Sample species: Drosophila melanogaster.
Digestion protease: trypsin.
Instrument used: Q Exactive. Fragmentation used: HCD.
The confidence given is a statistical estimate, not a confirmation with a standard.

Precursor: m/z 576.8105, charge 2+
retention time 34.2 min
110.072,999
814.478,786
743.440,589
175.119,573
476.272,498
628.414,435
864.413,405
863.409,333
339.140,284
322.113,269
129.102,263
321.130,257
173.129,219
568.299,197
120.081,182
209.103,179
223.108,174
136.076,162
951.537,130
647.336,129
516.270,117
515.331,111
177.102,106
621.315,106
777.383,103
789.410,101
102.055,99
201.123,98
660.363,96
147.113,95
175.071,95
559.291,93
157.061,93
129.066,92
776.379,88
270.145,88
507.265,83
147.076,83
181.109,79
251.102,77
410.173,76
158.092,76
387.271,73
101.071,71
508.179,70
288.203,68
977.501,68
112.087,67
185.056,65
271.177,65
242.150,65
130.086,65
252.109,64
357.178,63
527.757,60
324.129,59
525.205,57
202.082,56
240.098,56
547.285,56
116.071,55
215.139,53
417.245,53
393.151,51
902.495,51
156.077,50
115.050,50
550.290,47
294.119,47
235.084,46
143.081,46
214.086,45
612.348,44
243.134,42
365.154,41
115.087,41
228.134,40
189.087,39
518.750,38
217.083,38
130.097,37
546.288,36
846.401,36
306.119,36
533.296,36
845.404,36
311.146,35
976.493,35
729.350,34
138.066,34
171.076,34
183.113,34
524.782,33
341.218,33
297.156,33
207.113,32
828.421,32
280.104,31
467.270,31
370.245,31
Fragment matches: 175.119 [y1]; 288.203 [y2]; 387.271 [y3]; 515.331 [y4]; 628.414 [y5]; 743.440 [y6]; 814.478 [y7]; 951.537 [y8]; 476.272 [y8^2]; 533.296 [y9^2]; 202.082 [b2]; 339.140 [b3]; 525.205 [b5]; 158.092 [y1-NH3]; 271.177 [y2-NH3]; 370.245 [y3-NH3]; 467.270 [y8-H2O^2]; 524.782 [y9-NH3^2]; 185.056 [b2-NH3]; 321.130 [b3-H2O]; 322.113 [b3-NH3]; 393.151 [b4-NH3]; 508.179 [b5-NH3]; 311.146 [a3]; 568.299 [p-NH3^2]; 181.109 [internal HA-CO]; 209.103 [internal HA]; 228.134 [internal QV]; 242.150 [internal LQ]; 252.109 [internal NH]; 324.129 [internal HAD]; 341.218 [internal LQV]; 357.178 [internal DLQ]; 101.071 [imm(Q)]; 110.072 [imm(H)]; 112.087 [imm(R-NH3)]
Leading candidate: SNHADLQVLR - 0.99
Mods: none
Elemental formula: C48H81N17O16
Matched intensity: 56%
Bonds covered: 9 of 9
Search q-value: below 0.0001
Protein match: 26S proteasome non-ATPase regulatory subunit 1 (Rpn2, Q9V3P6)